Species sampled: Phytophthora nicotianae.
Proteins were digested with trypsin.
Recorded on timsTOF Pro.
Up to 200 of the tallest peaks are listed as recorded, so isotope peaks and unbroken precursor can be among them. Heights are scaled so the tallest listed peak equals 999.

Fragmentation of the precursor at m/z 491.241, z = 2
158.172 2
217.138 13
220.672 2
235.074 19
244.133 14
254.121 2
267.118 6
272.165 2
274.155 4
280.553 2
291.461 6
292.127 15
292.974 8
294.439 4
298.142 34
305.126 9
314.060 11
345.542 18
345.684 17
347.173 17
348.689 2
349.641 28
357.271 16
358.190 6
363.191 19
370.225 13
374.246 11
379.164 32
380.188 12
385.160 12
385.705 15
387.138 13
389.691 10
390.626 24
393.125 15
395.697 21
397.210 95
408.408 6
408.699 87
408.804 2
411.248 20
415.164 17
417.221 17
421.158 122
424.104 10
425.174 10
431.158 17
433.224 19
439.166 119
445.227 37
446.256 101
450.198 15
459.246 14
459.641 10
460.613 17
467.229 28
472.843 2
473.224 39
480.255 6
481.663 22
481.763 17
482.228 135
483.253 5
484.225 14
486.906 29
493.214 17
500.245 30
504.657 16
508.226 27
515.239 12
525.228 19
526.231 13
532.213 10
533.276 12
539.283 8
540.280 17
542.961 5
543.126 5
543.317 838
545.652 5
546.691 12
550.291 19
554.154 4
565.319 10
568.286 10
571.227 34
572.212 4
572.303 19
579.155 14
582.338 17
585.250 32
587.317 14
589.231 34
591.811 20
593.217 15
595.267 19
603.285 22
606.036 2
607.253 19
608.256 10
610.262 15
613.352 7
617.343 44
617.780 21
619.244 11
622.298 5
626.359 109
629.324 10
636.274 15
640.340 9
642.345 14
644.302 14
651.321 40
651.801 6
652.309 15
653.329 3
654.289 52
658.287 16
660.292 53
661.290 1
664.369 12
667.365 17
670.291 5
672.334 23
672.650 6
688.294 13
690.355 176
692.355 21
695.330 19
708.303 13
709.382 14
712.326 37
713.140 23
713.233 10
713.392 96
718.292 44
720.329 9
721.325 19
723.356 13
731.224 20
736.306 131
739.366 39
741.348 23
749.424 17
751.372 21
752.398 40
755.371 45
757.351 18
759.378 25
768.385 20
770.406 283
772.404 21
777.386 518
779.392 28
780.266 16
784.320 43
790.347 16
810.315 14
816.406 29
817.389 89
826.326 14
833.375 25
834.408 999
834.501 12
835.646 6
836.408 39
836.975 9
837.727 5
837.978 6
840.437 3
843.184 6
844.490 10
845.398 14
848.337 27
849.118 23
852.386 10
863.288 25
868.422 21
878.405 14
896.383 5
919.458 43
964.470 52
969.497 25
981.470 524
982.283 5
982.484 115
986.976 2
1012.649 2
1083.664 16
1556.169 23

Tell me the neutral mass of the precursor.
Using (m/z − 1.00728) × 2, the mass is 980.467 Da.

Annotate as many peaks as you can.
int. SM(ox) = 235.074; y5^2 = 272.165; b3 = 292.127; int. PAQ(deam) = 298.142; y6^2 = 345.684; y7-H2O^2 = 380.188; int. PAQ(deam)V = 397.210; y8-H2O^2 = 408.699; b4-H2O = 421.158; b4 = 439.166; y4 = 446.256; precursor-CH4SO^2 = 459.246; precursor-H2O^2 = 482.228; y5 = 543.317; b6 = 607.253; b6 13C = 608.256; y6-CH4SO = 626.359; y6 = 690.355; a7 = 708.303; y7-CH4SO = 713.392; b7-H2O = 718.292; b7 = 736.306; y7-H2O = 759.378; y8-CH4SO = 770.406; y7 = 777.386; y8-H2O = 816.406; y8-NH3 = 817.389; y8 = 834.408

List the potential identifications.
#1 FGSM(ox)PAQ(deam)VK [confident, 98%]

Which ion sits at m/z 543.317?
m/z 543.317 corresponds to y5, i.e. the last 5 residues (PAQVK), charge 1+.